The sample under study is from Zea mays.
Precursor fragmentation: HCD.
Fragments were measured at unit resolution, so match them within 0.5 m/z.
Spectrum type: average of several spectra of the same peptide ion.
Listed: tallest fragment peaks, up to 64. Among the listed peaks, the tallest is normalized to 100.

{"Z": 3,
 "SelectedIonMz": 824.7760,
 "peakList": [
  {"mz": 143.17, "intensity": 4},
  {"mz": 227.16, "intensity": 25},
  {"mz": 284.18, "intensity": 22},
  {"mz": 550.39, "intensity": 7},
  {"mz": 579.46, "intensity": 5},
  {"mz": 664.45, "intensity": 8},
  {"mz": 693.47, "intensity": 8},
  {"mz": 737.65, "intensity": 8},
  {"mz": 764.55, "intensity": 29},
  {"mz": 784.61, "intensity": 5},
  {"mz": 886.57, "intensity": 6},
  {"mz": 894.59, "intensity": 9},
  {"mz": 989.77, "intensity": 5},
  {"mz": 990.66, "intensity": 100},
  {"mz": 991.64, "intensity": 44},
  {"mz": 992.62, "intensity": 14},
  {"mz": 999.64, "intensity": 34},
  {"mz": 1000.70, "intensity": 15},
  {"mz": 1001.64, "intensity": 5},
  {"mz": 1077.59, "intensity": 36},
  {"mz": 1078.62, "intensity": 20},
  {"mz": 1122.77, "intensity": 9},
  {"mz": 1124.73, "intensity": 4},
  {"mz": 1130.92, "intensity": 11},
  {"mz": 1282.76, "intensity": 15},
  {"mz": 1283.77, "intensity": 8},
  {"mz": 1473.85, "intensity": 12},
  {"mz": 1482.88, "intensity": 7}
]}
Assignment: IVQDVHPPIPEGLSPEITDFLR [highly likely, 90%]
Chemical formula: C113H178N28O34 | Calculated mass: 2471.3060 Da
Explained peaks: 550.39 y4, 664.45 a6, 737.65 y13²⁺, 764.55 y6, 886.57 b8, 990.66 y8, 991.64 y8 M+1, 999.64 b9, 1000.70 b9 M+1, 1077.59 y9, 1078.62 y9 M+1, 1130.92 y20²⁺, 1282.76 b12, 1283.77 b12 M+1, 1473.85 y13, 1482.88 b14